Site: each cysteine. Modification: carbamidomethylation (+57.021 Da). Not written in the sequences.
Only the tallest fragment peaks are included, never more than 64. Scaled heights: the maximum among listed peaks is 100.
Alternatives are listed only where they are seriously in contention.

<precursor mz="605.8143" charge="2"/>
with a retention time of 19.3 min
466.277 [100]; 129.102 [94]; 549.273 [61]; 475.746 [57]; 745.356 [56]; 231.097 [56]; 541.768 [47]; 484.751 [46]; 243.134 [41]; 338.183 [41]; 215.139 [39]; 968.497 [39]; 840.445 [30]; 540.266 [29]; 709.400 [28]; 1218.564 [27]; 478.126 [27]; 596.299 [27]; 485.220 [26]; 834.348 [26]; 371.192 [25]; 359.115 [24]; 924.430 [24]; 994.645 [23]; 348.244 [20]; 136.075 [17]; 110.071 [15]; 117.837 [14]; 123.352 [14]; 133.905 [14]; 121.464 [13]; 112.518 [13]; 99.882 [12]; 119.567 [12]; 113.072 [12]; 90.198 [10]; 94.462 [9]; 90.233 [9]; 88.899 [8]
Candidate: IEQMKDYRK
Estimated confidence: near certain
Modifications: none; Elemental formula: C52H87N15O16S; Error: -2.9 ppm; Explained intensity: 56%; Bond coverage: 5 of 8; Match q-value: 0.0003; Stretches of unproven order: K5-D6, Y7-K9
Peak labels: 466.277 [y3+] | 709.400 [y5+] | 840.445 [y6+] | 968.497 [y7+] | 484.751 [y7++] | 549.273 [y8++] | 243.134 [b2+] | 371.192 [b3+] | 745.356 [b6+] | 129.102 [y1-H2O+] | 475.746 [y7-H2O++] | 540.266 [y8-H2O++] | 215.139 [a2+] | 136.075 [Imm-Y]

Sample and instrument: Origin (species): Prevotella intermedia ATCC 25611 = DSM 20706. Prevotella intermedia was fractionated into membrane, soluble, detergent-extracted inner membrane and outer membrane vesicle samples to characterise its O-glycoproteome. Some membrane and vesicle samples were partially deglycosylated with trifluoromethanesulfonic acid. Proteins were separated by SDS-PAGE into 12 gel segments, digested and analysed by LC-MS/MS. Sample conditions: strain: ATCC 25611. Digest: trypsin. Acquisition was done on Orbitrap Fusion Lumos.